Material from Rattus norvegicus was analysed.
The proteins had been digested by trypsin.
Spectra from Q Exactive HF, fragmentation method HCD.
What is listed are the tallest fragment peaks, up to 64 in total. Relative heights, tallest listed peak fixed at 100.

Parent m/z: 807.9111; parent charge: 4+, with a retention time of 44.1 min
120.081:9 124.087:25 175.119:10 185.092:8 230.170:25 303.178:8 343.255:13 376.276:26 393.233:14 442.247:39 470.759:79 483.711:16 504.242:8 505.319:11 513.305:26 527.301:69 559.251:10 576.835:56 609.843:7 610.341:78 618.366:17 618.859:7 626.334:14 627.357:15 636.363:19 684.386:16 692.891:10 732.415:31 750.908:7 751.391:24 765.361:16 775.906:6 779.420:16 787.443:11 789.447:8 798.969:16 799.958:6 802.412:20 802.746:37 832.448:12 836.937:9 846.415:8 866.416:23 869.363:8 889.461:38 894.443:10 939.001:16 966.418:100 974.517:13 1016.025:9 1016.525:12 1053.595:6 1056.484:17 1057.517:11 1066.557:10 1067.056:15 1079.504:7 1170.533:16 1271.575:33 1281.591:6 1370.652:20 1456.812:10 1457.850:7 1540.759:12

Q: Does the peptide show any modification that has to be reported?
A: Yes - a TMT 6/10/11-plex tag on the N-terminus and a TMT 6/10/11-plex tag on K7.

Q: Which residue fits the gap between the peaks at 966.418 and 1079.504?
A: They sit 113.086 apart, and that matches leucine or isoleucine (L/I) (residue mass 113.084).

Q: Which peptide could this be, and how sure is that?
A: (+229.16)-DESGFPK(+229.16)PPSYNVATTLPSYDEAER, 0.99

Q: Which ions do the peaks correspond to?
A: y8 (966.418), b7++ (610.341), b12++ (889.461), cleaved tag (230.170), b5 (765.361), y8++ (483.711), b13++ (939.001), b16-NH3++ (1067.056), b14++ (974.517), b15-NH3++ (1016.525), b11++ (832.448), b16-H2O++ (1066.557), internal PPSYN (559.251), y1 (175.119), b15-H2O++ (1016.025), imm F (120.081), y4 (504.242), y7 (869.363), y9 (1079.504), b10++ (750.908), y11 (1281.591)
Probable co-eluting peptide: (+229.16)-YPIEHGIITNWDDMEK(+229.16) (3+), giving y1 (376.276), y2 (505.319), y3 (636.363), b4 (732.415), y4 (751.391), y5 (866.416)